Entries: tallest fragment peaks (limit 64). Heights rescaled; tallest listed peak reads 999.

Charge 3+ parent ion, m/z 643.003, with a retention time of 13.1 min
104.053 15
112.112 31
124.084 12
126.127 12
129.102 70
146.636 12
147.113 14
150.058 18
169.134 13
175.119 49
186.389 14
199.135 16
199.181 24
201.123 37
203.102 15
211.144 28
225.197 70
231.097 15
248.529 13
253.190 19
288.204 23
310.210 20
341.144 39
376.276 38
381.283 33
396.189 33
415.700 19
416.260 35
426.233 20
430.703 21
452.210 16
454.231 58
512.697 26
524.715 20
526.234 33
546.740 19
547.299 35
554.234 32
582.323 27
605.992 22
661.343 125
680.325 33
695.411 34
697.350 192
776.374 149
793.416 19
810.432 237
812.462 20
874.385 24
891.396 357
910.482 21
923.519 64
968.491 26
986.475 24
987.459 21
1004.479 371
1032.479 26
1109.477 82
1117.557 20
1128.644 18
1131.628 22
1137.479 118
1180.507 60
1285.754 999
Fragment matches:
175.119	y_1+
288.204	y_2+
416.260	y_3+
547.299	y_4+
661.343	y_5+
776.374	y_6+
891.396	y_7+
1004.479	y_8+
1117.557	y_9+
697.350	b_6+
810.432	b_7+
923.519	b_8+
986.475	y_8-H2O+
987.459	y_8-NH3+
680.325	b_6-NH3+
201.123	a_2+
341.144	internal PEN
454.231	internal PENI
104.053	imm M
Ranking:
#1 DLKPENILLDDNMQIR [99%]
PTMs: none
Elemental formula: C82H139N23O28S
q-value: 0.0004
Residues whose order the peaks leave open: D1-N6

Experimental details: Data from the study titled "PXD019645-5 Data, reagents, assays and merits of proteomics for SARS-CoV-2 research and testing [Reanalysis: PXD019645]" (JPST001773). The proteins were cleaved with trypsin. Instrument: Orbitrap Fusion Lumos.